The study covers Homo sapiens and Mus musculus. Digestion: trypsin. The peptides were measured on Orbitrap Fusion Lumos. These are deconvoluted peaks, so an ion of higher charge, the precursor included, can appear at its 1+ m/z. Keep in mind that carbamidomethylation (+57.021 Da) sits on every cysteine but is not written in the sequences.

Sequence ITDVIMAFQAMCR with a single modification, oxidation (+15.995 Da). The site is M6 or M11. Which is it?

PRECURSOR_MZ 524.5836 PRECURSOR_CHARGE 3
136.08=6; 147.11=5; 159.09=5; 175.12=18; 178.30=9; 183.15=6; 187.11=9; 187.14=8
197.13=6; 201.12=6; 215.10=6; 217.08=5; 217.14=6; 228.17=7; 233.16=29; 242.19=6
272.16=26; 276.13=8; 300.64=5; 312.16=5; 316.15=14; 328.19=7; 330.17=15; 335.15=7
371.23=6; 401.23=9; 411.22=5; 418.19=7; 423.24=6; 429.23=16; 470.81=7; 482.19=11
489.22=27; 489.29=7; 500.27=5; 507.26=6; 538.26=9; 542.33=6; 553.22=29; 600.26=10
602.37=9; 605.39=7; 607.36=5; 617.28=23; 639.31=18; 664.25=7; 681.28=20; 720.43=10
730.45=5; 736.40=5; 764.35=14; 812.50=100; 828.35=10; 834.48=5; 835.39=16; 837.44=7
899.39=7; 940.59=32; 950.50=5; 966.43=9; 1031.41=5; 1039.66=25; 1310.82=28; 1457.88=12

Putting the modification on M11 matches y3+ at 482.19, y4+ at 553.22 and y5+ at 681.28; putting it on M6 does not. The answer is M11, corresponding to ITDVIMAFQAM[Oxidation]CR.

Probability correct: 0.99
Fragment matches: y4+ 553.22 | y4-CH4SO+ 489.22 | y5-CH4SO+ 617.28 | y5+ 681.28 | y1+ 175.12 | b4+ 429.23 | y7-CH4SO+ 835.39 | b3+ 330.17 | int(TDV) 316.15 | y6-CH4SO+ 764.35 | y3+ 482.19 | y6+ 828.35 | y8-CH4SO+ 966.43 | a2+ 187.14 | y7+ 899.39 | y5-NH3+ 664.25 | y3-CH4SO+ 418.19 | y2+ 335.15 | int(DVI) 328.19 | b2-H2O+ 197.13 | b5+ 542.33 | b4-H2O+ 411.22 | b3-H2O+ 312.16